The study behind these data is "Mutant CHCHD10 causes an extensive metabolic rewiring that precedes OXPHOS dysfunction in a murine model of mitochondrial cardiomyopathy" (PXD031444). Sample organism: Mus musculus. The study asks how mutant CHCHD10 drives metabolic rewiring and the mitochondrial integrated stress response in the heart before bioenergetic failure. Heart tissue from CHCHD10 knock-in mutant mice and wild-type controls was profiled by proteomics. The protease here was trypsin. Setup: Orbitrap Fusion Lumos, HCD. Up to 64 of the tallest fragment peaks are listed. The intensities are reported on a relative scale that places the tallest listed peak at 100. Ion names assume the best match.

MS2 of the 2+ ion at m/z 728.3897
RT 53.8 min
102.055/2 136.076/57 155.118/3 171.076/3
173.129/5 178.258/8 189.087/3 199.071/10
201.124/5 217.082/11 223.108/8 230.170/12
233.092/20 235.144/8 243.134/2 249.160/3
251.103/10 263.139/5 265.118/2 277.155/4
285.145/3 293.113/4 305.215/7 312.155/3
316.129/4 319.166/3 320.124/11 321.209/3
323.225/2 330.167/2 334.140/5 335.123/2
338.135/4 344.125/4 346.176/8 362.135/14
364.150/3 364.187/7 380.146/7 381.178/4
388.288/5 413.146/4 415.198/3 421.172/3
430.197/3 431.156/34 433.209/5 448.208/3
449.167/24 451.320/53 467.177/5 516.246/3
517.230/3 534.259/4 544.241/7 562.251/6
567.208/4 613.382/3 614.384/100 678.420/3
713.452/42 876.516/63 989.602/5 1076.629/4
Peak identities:
mz,ion
451.320,y1
614.384,y2
713.452,y3
876.516,y4
989.602,y5
1076.629,y6
217.082,b2
380.146,b3
467.177,b4
199.071,b2-H2O
362.135,b3-H2O
449.167,b4-H2O
562.251,b5-H2O
102.055,a1
189.087,a2
173.129,int. SI-CO
201.124,int. SI
223.108,int. SY-CO
233.092,int. SY-H2O
235.144,int. YV-CO
249.160,int. IY-CO
251.103,int. SY
263.139,int. YV
277.155,int. IY
320.124,int. SYS-H2O
338.135,int. SYS
346.176,int. YSI-H2O
364.187,int. YSI
136.076,immonium Y
305.215,whole tag
Proposed peptide: ESYSIYVYK(+304.21)
Match probability: 0.99
Chemical formula: C63[13C]7H103N11[15N]2O20
Calculated monoisotopic mass: 1454.7618 Da
Error: +2.1 ppm
Share of listed intensity explained: 76%
Observed mass: 1454.765 Da
Order taken from the database: E1-S2